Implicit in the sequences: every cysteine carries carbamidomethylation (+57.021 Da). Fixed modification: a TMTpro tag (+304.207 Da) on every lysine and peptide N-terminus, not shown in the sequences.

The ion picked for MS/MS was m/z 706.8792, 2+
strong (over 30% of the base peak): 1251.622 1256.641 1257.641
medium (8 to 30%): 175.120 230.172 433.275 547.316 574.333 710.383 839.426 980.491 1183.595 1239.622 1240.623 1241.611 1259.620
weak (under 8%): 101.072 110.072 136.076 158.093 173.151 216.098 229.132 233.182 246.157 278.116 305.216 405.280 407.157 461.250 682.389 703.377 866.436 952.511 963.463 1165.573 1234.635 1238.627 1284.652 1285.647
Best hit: QNYELSQAR, 99%
Formula: C54[13C]7H98N16[15N]2O20
Cleavages seen: 7 of 8
Protein match: Liprin-alpha 4 (Ppfia4, B8QI36)
Protein positions: 238-246
Species: Mus musculus
Fragment assignments: y1 at 175.120, y2 at 246.157, y4 at 461.250, y5 at 574.333, y6 at 703.377, y7 at 866.436, y8 at 980.491, b1 at 433.275, b2 at 547.316, b3 at 710.383, b4 at 839.426, b5 at 952.511, y1-NH3 at 158.093, y2-NH3 at 229.132, y8-NH3 at 963.463, a1 at 405.280, a3 at 682.389, internal-NYE at 407.157, Q immonium at 101.072, Y immonium at 136.076, cleaved tag at 305.216

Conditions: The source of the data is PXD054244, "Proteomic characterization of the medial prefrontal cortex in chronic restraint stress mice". Species: Mus musculus. Experimental condition: material: medial prefrontal cortex. Enzyme used for proteolysis: trypsin. For these measurements the instrument was Orbitrap Fusion Lumos.